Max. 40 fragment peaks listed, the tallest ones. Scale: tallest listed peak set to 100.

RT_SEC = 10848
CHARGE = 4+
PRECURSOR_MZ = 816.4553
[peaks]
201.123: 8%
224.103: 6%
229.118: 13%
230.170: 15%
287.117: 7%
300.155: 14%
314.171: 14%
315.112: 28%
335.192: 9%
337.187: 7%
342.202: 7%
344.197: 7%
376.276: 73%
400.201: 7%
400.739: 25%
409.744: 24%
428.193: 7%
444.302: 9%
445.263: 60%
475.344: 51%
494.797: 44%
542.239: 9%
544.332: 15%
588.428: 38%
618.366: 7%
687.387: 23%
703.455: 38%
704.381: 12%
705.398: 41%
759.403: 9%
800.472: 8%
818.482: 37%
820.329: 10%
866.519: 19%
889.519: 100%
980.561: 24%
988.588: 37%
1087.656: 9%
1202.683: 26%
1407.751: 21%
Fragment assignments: 889.519 (b7); 376.276 (y1); 475.344 (y2); 705.398 (b5); 703.455 (y4); 588.428 (y3); 988.588 (b8); 818.482 (b6); 315.112 (int PGC(+57.02)); 1202.683 (b10); 980.561 (y6); 687.387 (b5-H2O); 1407.751 (y10); 866.519 (y5); 230.170 (whole tag); 300.155 (int IDA); 314.171 (int VVD); 229.118 (int DL); 704.381 (y10^2+); 1087.656 (b9); 542.239 (int PGC(+57.02)IN); 759.403 (y11-H2O^2+); 444.302 (b2); 800.472 (b6-H2O); 201.123 (int IS); 428.193 (int PGC(+57.02)I); 342.202 (int DLI); 618.366 (b4)
Leading candidate: (+229.16)-TISSSLAVVDLIDAIQPGC(+57.02)INYDLVK(+229.16) - 0.99
Formula: C140[13C]8H246N32[15N]2O45S
Explained intensity: 76%
Cleavages seen: 15 of 25
Protein match: Plastin-3 (PLS3, P13797)
Organism: Homo sapiens

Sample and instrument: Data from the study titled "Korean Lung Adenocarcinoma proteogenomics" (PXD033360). Sample from Homo sapiens. Experimental condition: material: lung tissue; clinical group: never-smoker lung adenocarcinoma without EGFR or ALK alteration; extract: tryptic peptides, high-pH reversed-phase fraction, global proteome; fraction: 10. Digested with trypsin. Acquired on Q Exactive with HCD.